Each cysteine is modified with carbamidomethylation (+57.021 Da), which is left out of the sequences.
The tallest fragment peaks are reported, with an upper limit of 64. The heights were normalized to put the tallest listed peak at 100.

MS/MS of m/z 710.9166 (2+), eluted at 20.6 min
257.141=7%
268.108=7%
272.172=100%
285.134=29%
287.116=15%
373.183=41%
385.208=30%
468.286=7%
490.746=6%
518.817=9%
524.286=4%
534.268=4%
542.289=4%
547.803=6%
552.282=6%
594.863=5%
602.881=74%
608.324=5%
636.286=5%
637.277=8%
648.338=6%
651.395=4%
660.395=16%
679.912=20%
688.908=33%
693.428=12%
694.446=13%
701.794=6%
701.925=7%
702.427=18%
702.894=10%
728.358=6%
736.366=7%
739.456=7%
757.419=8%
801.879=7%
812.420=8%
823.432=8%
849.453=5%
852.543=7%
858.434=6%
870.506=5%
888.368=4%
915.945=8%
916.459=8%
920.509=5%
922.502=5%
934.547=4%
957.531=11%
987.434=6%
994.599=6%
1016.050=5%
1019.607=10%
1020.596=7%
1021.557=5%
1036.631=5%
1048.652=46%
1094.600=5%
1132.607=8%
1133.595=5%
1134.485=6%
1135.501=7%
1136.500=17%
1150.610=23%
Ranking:
1. TDRPVLVVRPPAT, 0.99
Mods: none
Molecular formula: C63H109N19O18
Monoisotopic mass: 1419.8198 Da
Precursor error: -0.8 ppm
Intensity explained: 32%
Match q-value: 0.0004
Protein match: Universal stress family protein (MXAN_7164, Q1CWE6)
Residues: 431-443
Species: Myxococcus xanthus
Observed mass: 1419.819 Da
Peak assignments: y_11++ = 602.881, y_10 = 1048.652, b_3 = 373.183, y_4 = 385.208, y_12++ = 660.395, b_9-NH3 = 1019.607, b_9++ = 518.817, y_7 = 739.456, y_8 = 852.543, b_5-NH3 = 552.282, b_9 = 1036.631, b_12++ = 651.395, y_5-NH3 = 524.286

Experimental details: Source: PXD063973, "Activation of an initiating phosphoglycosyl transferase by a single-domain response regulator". The specimen is from Myxococcus xanthus DK 1622. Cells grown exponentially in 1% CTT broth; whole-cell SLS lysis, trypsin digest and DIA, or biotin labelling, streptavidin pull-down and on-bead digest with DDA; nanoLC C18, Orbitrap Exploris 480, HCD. Enzyme used for proteolysis: trypsin. The instrument was Orbitrap Exploris 480, and the fragmentation method was HCD.